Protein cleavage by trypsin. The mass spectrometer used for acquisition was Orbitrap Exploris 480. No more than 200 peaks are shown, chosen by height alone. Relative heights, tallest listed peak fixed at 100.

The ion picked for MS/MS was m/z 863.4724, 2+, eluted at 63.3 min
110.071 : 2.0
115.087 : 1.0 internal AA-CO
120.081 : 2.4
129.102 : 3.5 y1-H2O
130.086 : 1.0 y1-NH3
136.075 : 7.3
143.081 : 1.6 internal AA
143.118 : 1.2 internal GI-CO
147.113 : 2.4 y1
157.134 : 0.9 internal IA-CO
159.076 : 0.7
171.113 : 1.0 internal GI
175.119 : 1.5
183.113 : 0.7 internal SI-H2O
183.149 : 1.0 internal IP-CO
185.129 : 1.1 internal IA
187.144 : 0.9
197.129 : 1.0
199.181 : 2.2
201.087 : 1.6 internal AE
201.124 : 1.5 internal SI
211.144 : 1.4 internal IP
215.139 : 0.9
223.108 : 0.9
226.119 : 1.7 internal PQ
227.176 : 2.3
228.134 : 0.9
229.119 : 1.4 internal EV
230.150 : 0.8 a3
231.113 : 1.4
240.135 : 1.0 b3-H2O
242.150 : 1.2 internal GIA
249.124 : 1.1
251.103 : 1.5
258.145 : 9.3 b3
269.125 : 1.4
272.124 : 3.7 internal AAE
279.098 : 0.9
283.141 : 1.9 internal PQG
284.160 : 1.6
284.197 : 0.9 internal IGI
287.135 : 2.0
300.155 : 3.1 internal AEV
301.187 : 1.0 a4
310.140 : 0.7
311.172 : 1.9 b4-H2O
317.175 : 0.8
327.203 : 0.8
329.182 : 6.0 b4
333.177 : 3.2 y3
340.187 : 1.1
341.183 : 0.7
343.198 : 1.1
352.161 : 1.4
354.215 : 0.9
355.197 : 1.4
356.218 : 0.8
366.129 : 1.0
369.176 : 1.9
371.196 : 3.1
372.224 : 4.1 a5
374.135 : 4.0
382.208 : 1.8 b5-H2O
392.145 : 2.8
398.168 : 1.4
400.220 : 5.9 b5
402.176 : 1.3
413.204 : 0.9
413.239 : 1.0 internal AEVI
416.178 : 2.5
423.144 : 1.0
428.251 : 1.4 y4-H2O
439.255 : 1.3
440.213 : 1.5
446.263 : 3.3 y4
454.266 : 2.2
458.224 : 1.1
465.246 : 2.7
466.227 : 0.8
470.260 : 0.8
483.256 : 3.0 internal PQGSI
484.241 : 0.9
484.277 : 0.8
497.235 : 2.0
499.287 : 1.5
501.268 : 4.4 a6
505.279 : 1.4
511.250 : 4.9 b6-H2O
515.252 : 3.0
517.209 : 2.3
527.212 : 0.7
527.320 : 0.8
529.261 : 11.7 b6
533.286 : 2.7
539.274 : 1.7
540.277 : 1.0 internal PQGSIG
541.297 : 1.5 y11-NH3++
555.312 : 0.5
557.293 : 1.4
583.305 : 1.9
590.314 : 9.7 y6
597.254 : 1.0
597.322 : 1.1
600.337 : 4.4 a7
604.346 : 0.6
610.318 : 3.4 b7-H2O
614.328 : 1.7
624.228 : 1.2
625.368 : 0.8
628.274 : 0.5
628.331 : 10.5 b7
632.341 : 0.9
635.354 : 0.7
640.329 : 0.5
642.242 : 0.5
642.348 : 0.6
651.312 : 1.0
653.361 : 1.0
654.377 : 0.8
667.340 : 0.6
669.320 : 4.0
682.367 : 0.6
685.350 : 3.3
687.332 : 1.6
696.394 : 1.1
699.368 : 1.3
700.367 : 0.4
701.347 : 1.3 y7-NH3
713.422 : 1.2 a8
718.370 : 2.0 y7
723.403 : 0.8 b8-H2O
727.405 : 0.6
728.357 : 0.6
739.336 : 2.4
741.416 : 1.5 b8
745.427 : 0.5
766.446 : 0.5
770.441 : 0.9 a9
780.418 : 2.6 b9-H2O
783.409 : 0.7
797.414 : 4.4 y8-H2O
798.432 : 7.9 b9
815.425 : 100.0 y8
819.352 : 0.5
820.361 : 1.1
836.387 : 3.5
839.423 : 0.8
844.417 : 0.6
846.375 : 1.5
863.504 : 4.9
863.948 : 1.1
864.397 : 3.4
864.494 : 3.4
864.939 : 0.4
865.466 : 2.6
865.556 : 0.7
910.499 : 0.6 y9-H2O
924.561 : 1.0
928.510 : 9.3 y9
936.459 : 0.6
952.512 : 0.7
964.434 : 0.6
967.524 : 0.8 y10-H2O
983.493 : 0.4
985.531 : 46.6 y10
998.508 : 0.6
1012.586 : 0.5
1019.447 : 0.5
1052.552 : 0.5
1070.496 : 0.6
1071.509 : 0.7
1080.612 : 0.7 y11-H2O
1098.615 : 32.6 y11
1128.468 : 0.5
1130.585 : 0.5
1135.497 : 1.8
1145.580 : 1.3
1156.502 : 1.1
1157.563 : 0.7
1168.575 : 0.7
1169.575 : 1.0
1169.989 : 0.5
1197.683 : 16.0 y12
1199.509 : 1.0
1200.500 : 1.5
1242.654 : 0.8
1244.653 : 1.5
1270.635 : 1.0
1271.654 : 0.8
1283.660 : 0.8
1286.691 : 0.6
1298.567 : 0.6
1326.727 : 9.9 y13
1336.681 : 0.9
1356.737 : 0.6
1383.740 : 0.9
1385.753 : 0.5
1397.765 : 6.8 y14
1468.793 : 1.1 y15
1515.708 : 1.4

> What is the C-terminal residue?
K = lysine.

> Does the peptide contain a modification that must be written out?
No, there is none to report.

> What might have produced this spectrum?
SGIAAEVIGIPQGSIGEK
Assignment confidence: 99%
Alternative assignments: none

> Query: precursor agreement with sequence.
-0.4 ppm, based on a calculated m/z of 863.4727.

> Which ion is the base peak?
Identity of m/z 815.425: y8 - the last 8 residues (PQGSIGEK), charge 1+.

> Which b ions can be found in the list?
b3, b4, b5, b6, b7, b8 and b9.